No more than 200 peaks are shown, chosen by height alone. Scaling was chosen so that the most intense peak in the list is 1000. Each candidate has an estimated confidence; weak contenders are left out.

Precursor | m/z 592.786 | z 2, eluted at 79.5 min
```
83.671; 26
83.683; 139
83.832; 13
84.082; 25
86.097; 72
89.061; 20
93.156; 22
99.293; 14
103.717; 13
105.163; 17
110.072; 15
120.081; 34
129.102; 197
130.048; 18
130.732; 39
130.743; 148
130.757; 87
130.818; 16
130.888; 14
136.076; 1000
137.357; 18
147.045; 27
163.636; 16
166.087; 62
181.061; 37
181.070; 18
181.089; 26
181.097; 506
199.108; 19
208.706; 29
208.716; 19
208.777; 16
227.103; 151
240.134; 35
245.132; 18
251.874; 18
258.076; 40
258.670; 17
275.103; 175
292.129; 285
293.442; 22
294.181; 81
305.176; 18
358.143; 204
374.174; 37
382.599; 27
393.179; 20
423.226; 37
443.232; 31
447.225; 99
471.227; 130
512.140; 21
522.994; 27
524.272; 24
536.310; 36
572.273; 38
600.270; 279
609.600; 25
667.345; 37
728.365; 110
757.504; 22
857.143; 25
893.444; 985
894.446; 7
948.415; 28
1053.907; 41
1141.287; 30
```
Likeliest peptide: YQPEMLEKF, probability 99%
Formula: C55H81N11O16S | Backbone bonds with an ion: 6 of 8 | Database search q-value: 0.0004 | Observed mass: 1183.557 Da | Order taken from the database: Y1-Q2, P3-E4
Labelled peaks: imm Y = 136.076, y7 = 893.444, b2 = 292.129, internal PEMLE = 600.270, internal PEM = 358.143, b2-17 = 275.103, internal PE = 227.103, internal PEML = 471.227, internal PEMLEK = 728.365, y7^2 = 447.225, y2 = 294.181, imm L/I = 86.097, y1 = 166.087, internal EML = 374.174, y3 = 423.226, y5 = 667.345, y4 = 536.310, imm F = 120.081, imm K-17 = 84.082, internal PE-28 = 199.108, internal ML = 245.132, y7 13C = 894.446

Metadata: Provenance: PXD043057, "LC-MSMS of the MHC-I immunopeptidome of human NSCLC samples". Source organism: Homo sapiens. Sample conditions: material: lung tumor tissue; clinical group: non-small cell lung carcinoma; extract: MHC class I immunoprecipitation (W6/32), eluted peptides. Which protease was used? None; the peptides were measured undigested. Instrument | orbitrap.